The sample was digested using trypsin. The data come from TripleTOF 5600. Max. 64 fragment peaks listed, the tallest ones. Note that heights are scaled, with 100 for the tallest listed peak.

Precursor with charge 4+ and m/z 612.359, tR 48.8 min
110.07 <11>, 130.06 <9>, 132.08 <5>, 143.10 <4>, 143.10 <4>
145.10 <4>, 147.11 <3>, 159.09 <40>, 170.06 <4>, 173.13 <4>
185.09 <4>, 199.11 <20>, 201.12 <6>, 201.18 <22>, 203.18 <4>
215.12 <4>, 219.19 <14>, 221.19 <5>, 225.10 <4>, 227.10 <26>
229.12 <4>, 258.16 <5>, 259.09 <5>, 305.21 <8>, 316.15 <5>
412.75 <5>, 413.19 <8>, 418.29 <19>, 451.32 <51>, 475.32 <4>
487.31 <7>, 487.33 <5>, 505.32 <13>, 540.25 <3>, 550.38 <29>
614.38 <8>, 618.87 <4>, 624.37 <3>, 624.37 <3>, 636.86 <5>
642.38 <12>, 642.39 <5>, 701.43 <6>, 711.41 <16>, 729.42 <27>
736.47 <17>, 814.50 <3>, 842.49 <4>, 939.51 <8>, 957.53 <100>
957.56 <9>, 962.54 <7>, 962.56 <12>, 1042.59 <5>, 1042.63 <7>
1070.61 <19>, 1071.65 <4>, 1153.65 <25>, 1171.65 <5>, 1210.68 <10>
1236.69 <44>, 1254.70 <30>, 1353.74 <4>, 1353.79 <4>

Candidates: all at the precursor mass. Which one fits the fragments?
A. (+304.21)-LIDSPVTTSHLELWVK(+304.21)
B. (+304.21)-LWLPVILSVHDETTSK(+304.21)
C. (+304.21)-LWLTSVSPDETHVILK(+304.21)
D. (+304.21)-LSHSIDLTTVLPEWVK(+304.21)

(+304.21)-LSHSIDLTTVLPEWVK(+304.21), choice D.

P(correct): 0.99
Annotated peaks: 110.07: imm H, 159.09: imm W, 173.13: SI-CO internal, 199.11: PE-CO internal, 201.12: SI internal, 225.10: SH internal, 227.10: PE internal, 229.12: ID internal, 305.21: whole tag, 412.75: b5-H2O²⁺, 418.29: b1, 451.32: y1, 487.33: b2-H2O, 505.32: b2, 550.38: y2, 614.38: a3, 624.37: b3-H2O, 636.86: b9²⁺, 642.39: b3, 711.41: b4-H2O, 729.42: b4, 736.47: y3, 814.50: a5, 842.49: b5, 939.51: b6-H2O, 957.53: b6, 962.54: y14-H2O²⁺, 962.56: y5, 1070.61: b7, 1153.65: b8-H2O, 1171.65: b8, 1254.70: b9-H2O, 1353.79: b10-H2O